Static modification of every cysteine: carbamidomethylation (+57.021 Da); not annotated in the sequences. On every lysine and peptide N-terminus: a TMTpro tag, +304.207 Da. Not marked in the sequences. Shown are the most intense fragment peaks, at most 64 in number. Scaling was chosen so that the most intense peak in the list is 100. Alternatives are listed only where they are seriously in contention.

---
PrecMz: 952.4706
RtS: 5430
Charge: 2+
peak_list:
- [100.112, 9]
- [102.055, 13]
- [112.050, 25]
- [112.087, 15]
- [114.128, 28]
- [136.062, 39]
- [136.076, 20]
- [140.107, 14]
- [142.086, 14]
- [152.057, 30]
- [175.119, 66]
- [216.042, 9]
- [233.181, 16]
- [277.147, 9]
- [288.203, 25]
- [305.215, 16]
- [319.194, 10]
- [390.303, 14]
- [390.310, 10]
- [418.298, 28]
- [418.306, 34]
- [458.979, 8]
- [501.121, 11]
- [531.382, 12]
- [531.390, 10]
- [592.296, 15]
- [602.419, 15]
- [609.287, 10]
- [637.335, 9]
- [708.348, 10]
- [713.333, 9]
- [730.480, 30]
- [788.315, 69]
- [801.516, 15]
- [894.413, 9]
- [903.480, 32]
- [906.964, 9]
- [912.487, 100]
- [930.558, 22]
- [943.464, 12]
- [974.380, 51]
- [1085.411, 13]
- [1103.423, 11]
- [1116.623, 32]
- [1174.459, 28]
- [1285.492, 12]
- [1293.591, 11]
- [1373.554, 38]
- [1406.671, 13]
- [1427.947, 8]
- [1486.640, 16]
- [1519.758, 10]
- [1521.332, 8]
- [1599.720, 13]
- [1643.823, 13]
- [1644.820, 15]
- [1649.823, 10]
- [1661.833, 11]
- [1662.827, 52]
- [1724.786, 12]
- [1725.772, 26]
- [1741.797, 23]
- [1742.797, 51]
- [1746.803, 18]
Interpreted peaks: {"y1": 175.119, "y2": 288.203, "y5": 788.315, "y7": 974.380, "y8": 1103.423, "y9": 1174.459, "y11": 1373.554, "y12": 1486.640, "b1": 418.298, "b2": 531.382, "b3": 602.419, "b4": 730.480, "b5": 801.516, "b6": 930.558, "b8": 1116.623, "y8-18": 1085.411, "y10-17": 1285.492, "b11-17": 1599.720, "a1": 390.303, "precursor-98(2+)": 903.480, "precursor-18(2+)": 943.464, "internal PCY[+79.9663]": 501.121, "immonium E": 102.055, "immonium R-17": 112.087, "immonium Y": 136.076, "immonium Y(ph)": 216.042, "whole tag": 305.215}
Candidate peptides:
  LLAQAEGEPCY[+79.9663]IR 0.99
Modified residues: phosphorylation on Y11; Molecular formula: C74[13C]7H132N19[15N]2O27PS; Monoisotopic mass: 1902.9235 Da; Backbone bonds with an ion: 9 of 12; From protein: Non-receptor tyrosine-protein kinase TYK2 (TYK2, P29597); Residues: 282-294; Organism: Homo sapiens

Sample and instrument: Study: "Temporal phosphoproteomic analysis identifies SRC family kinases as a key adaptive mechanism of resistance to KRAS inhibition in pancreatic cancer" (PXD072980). Derived from Homo sapiens. Recorded for this sample: material: pancreatic cancer cells. Enzyme used for proteolysis: trypsin. The spectra come from Orbitrap Exploris 480, and fragmentation was by HCD.